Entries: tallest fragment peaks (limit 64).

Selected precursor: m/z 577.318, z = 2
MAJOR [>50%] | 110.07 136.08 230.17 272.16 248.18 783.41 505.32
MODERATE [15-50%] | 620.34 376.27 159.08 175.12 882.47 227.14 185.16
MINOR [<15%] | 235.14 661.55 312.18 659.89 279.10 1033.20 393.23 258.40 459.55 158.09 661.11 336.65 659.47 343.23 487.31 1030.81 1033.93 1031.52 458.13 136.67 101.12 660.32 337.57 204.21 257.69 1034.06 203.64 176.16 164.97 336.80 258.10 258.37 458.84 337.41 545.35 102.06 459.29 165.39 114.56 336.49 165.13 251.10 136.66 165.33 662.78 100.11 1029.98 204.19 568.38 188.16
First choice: TGLVYDEK[TMT6plex] [0.99]
Modified residues: a TMT 6/10/11-plex tag on K8
Calculated monoisotopic mass: 1152.6229 Da
Intensity explained: 50%
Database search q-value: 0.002
Protein: Protein deacetylase HDAC6 (Hdac6, Q9Z2V5)
Precursor neutral mass: 1152.621 Da
Order not fixed by the main ion series: T1-G2
Labelled peaks: 102.06 [immonium E], 136.08 [immonium Y], 159.08 [b2], 230.17 [whole tag], 251.10 [int. YD-CO], 272.16 [b3], 279.10 [int. YD], 376.27 [y1], 487.31 [y2-H2O], 505.32 [y2], 620.34 [y3], 783.41 [y4], 882.47 [y5]

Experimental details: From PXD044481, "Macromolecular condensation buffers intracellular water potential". Species of origin: Mus musculus. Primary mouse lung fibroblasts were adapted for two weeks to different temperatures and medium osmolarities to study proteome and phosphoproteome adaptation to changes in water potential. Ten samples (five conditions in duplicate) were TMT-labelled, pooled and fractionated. Sample conditions: material: primary lung fibroblasts; tmt channels: control, hypoosmotic, hyperosmotic, low temperature, high temperature (duplicates) mixed in one run. Enzyme: trypsin. Instrument = Q Exactive; fragmentation = HCD.